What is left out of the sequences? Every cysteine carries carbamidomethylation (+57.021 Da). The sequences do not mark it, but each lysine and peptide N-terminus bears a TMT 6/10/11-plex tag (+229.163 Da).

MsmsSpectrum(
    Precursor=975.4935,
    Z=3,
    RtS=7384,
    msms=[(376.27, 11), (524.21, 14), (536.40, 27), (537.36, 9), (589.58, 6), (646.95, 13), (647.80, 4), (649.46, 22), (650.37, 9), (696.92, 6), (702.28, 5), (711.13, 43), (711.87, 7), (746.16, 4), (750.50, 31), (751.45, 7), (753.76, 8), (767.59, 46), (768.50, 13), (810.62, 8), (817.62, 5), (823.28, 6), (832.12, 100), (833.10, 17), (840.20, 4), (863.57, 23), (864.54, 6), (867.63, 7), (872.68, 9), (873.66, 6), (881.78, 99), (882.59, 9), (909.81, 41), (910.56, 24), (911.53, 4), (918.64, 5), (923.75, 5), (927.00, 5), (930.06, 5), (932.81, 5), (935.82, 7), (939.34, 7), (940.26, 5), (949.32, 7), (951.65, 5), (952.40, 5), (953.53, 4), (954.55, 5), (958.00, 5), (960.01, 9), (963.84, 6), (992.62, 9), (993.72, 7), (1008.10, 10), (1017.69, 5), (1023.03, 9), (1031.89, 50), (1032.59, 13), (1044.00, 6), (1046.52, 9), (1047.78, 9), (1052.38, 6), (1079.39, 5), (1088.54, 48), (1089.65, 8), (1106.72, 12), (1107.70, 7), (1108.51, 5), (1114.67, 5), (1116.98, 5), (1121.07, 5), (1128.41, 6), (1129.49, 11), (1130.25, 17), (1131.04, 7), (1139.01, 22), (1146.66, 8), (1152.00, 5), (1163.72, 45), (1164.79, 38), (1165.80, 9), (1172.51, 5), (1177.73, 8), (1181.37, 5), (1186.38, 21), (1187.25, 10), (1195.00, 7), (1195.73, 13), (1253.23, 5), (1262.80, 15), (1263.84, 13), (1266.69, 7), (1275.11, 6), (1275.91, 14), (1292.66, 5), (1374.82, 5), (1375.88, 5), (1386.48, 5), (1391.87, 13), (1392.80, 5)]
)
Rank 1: AYW(+31.99)QVHMDQLEVGNELTLCK (medium, 70%); something unlisted (very low, 30%)
Explained peaks:
y1: 376.27
y2: 536.40
y2 13C: 537.36
b8++: 646.95
y3: 649.46
y3 13C: 650.37
b9++: 711.13
y4: 750.50
y4 13C: 751.45
b10++: 767.59
b4: 810.62
b11++: 832.12
y5: 863.57
y5 13C: 864.54
b12-H2O++: 872.68
b12++: 881.78
b13++: 909.81
y6: 992.62
b15++: 1031.89
b6: 1046.52
y7: 1106.72
y7 13C: 1107.70
b17++: 1139.01
y8-NH3: 1146.66
y8: 1163.72
y8 13C: 1164.79
b7: 1177.73
b18-H2O++: 1186.38
y9: 1262.80
y9 13C: 1263.84
b8: 1292.66
y10-NH3: 1374.82
y10-NH3 13C: 1375.88
y10: 1391.87
y10 13C: 1392.80

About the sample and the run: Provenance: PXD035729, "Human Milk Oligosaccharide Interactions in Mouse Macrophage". Material from Mus musculus was analysed. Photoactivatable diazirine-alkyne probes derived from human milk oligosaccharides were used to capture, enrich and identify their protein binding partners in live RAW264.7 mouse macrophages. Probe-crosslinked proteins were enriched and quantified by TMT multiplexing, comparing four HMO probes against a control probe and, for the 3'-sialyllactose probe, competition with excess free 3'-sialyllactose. Experimental condition: strain: RAW 264.7; material: macrophage cells; extract: streptavidin enrichment of probe-crosslinked proteins. The protein sample was treated with trypsin for digestion. Ion dissociation was performed by CID. Expect fragment mass errors of up to 0.5 m/z.